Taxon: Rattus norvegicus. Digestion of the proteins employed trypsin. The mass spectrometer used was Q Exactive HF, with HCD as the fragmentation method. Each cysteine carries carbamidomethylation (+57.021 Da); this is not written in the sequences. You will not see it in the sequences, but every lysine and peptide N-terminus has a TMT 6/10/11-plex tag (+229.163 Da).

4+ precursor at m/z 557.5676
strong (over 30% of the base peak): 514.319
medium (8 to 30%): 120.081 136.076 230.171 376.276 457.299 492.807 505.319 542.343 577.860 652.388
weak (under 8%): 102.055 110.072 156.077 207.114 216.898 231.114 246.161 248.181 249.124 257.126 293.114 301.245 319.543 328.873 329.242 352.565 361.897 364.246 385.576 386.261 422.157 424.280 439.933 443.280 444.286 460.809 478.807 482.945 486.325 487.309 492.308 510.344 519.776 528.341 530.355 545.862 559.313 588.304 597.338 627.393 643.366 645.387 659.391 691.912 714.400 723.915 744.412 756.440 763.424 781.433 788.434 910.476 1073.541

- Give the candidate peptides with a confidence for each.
  KLM[+15.9949]HVAYEEFEK
Chance of being right: 99%

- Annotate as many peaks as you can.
  immonium E at 102.06, immonium H at 110.07, immonium F at 120.08, immonium Y at 136.08, whole tag at 230.17, internal-YE at 293.11, b4+++ at 328.87, b5+++ at 361.90, y1 at 376.28, b6+++ at 385.58, internal-YEE at 422.16, b3++ at 424.28, b7+++ at 439.93, b8+++ at 482.95, y2-H2O at 487.31, b4++ at 492.81, y2 at 505.32, b5++ at 542.34, b6++ at 577.86, y3 at 652.39, b7++ at 659.39, b8++ at 723.92, y4-H2O at 763.42, y4 at 781.43, b9++ at 788.43, y5 at 910.48, y6 at 1073.54

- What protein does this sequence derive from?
  Cytoplasmic dynein 1 heavy chain 1 (Dync1h1, P38650), residues 398 to 409; number of other genes with the same peptide: 1.

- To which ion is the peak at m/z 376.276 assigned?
  That peak, m/z 376.276, is y1: the last residue (K), charge 1+.

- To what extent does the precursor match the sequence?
  Calculated m/z: 557.5655; error: +3.8 ppm.